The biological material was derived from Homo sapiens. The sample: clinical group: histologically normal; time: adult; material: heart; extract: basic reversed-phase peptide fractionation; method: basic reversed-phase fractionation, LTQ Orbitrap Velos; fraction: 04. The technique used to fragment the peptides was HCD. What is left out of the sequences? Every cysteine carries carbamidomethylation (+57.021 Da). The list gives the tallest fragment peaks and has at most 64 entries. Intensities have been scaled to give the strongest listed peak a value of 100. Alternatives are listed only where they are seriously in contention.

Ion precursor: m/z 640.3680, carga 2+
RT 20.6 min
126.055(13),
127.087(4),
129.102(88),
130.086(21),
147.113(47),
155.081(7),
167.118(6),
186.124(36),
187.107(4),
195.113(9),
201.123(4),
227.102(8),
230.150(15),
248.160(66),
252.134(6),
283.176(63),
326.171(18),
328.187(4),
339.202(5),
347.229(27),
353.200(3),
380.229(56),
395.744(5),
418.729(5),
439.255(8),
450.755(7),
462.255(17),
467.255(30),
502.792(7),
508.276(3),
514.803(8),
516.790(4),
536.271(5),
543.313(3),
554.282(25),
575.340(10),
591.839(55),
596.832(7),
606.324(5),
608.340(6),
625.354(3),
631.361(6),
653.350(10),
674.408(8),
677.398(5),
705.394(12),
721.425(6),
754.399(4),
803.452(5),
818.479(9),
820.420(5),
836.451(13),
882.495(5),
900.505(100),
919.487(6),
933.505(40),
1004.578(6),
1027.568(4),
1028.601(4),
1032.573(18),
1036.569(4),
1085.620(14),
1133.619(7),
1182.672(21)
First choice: PPGKPEVIDVTK
Match probability: 99%
Chemical formula: C58H98N14O18 | Matched intensity: 91% | Bond coverage: 11 of 11 | Protein match: Titin (TTN, Q8WZ42) | Protein positions: 20119-20130 | Taxon: Homo sapiens
Interpreted peaks: 127.087 [int PG-CO] | 129.102 [y1-H2O] | 130.086 [y1-NH3] | 147.113 [y1] | 155.081 [int PG] | 167.118 [a2] | 186.124 [int GK] | 195.113 [b2] | 201.123 [int VT] | 227.102 [int PE] | 230.150 [y2-H2O] | 248.160 [y2] | 252.134 [b3] | 283.176 [int PGK] | 326.171 [int PEV] | 328.187 [int VID] | 347.229 [y3] | 353.200 [b7^2] | 380.229 [b4] | 439.255 [int PEVI] | 450.755 [y8^2] | 462.255 [y4] | 467.255 [b9^2] | 508.276 [b10-NH3^2] | 514.803 [y9^2] | 516.790 [b10^2] | 543.313 [y10^2] | 554.282 [int PEVID] | 575.340 [y5] | 591.839 [y11^2] | 606.324 [b6] | 608.340 [int PGKPEV] | 631.361 [prec-H2O^2] | 653.350 [int PEVIDV] | 674.408 [y6] | 677.398 [a7] | 705.394 [b7] | 803.452 [y7] | 818.479 [b8] | 882.495 [y8-H2O] | 900.505 [y8] | 933.505 [b9] | 1004.578 [a10] | 1028.601 [y9] | 1032.573 [b10] | 1085.620 [y10] | 1133.619 [b11] | 1182.672 [y11]